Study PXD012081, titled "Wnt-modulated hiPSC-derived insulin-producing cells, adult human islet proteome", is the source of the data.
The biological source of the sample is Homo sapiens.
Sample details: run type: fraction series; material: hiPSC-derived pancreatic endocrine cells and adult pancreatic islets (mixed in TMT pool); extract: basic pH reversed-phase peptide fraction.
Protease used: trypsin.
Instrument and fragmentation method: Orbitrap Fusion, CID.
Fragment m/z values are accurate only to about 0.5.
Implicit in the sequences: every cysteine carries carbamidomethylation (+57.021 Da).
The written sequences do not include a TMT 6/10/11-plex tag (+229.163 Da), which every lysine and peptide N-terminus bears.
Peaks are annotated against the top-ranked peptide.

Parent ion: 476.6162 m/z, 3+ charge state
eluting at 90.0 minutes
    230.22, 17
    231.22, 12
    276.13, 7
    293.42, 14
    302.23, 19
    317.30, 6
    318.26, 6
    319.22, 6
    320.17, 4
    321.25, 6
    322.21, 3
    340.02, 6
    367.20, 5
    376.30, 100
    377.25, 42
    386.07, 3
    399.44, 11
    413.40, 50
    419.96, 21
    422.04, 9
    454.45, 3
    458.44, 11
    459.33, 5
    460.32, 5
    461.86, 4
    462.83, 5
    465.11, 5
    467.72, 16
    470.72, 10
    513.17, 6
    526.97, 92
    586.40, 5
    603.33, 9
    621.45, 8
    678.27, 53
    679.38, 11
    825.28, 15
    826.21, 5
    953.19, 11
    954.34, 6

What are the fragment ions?
m/z 376.30: y(1)
m/z 603.33: y(3)
m/z 302.23: y(3)++
m/z 621.45: b(3)
m/z 678.27: b(4)
m/z 825.28: b(5)
m/z 413.40: b(5)++
m/z 953.19: b(6)
m/z 526.97: b(7)++
m/z 586.40: y(3)-NH3
m/z 458.44: b(2) or y(2)-NH3
m/z 470.72: parent-H2O+++
m/z 679.38: b(4) isotope
m/z 826.21: b(5) isotope
m/z 954.34: b(6) isotope

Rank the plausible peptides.
VEYGFQVK (prob. 99%)

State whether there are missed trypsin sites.
No, none.